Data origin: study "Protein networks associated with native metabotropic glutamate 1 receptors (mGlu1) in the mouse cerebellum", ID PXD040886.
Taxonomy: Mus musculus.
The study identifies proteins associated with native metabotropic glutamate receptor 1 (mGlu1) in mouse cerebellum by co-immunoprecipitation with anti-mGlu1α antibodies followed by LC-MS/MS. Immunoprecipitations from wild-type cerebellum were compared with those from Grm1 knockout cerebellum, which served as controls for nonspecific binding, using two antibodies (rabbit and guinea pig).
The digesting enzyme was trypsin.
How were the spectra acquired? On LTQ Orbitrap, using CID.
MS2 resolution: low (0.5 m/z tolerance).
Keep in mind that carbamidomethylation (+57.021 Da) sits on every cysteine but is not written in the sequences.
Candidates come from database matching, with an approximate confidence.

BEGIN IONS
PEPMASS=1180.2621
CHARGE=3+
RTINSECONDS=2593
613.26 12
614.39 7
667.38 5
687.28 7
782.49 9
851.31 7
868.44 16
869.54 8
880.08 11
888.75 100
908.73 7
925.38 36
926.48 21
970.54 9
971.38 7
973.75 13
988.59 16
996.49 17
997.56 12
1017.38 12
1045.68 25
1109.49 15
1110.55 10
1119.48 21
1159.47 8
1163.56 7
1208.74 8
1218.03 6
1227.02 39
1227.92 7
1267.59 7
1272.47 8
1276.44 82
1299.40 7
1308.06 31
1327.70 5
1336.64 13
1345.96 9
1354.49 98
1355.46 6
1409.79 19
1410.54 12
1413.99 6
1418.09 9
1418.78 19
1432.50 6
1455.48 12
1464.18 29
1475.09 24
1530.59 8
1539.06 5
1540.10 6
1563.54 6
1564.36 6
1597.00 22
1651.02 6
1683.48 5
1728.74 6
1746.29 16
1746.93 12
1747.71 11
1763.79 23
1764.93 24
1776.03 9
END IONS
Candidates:
#1 SLM[Oxidation]DQLQGVVTNFGSGIPDFHAVLAGPGTPGNGLR: 99%
Calculated monoisotopic mass: 3537.7675 Da; Matched intensity: 71%; Bonds covered: 17 of 34; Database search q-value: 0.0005; Species: Mus musculus; Order not fixed by the main ion series: S1-Q5, G8-V9, T11-N12, G16-I17, P18-D19, F20-A22, P27-T29, P30-R35
Ions assigned: 613.26: y6+; 687.28: b6-NH3+; 782.49: y16++; 868.44: y9+; 869.54: y9+ 13C; 888.75: y18++; 925.38: y10+; 926.48: y10+ 13C; 973.75: y20++; 988.59: b19++; 996.49: y11+; 997.56: y11+ 13C; 1017.38: y21++; 1045.68: y22++; 1109.49: y12+; 1110.55: y12+ 13C; 1119.48: y23++; 1208.74: y13+; 1227.02: y25++; 1272.47: b24++; 1276.44: y26++; 1308.06: b25++; 1336.64: b26++; 1354.49: y28++; 1418.09: y29++; 1464.18: b29++; 1475.09: y30++; 1763.79: b17+; 1764.93: b17+ 13C